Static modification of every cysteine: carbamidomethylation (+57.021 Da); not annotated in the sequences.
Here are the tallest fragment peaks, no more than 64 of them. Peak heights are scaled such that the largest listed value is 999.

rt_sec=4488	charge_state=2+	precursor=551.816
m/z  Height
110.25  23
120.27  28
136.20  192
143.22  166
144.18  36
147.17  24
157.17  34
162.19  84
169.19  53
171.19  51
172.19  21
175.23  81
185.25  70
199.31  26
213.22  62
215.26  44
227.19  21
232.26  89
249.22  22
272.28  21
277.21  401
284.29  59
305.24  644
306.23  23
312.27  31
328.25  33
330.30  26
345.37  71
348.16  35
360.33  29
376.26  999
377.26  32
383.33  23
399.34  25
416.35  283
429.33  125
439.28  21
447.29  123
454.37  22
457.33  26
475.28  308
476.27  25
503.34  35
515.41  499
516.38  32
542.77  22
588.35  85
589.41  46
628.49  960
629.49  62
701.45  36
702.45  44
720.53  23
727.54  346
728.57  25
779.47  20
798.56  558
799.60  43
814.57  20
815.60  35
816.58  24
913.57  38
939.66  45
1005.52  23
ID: [+26.0157]-YDAVLVAIGR [probable]
PTMs: an acetaldehyde adduct on the N-terminus
Calculated mass: 1101.6182 Da
Bonds covered: 9 of 9
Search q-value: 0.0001
Observed mass: 1101.617 Da
Peak identities: 175.23 -> y1+, 232.26 -> y2+, 345.37 -> y3+, 416.35 -> y4+, 515.41 -> y5+, 628.49 -> y6+, 727.54 -> y7+, 798.56 -> y8+, 913.57 -> y9+, 305.24 -> b2+, 376.26 -> b3+, 475.28 -> b4+, 588.35 -> b5+, 157.17 -> y1-H2O+, 215.26 -> y2-NH3+, 328.25 -> y3-NH3+, 399.34 -> y4-NH3+, 162.19 -> a1+, 277.21 -> a2+, 348.16 -> a3+, 447.29 -> a4+, 136.20 -> imm. Y, 377.26 -> b3+ 13C, 476.27 -> b4+ 13C, 516.38 -> y5+ 13C, 629.49 -> y6+ 13C, 728.57 -> y7+ 13C, 799.60 -> y8+ 13C

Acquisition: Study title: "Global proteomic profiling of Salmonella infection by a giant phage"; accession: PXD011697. Conditions of this sample: organism: Salmonella enterica serovar Typhimurium; material: cells; medium: M9CA medium with glucose. Cleavage enzyme: trypsin. The measurements were made on Orbitrap Fusion Lumos. The fragment scans are low resolution (about ±0.5 m/z).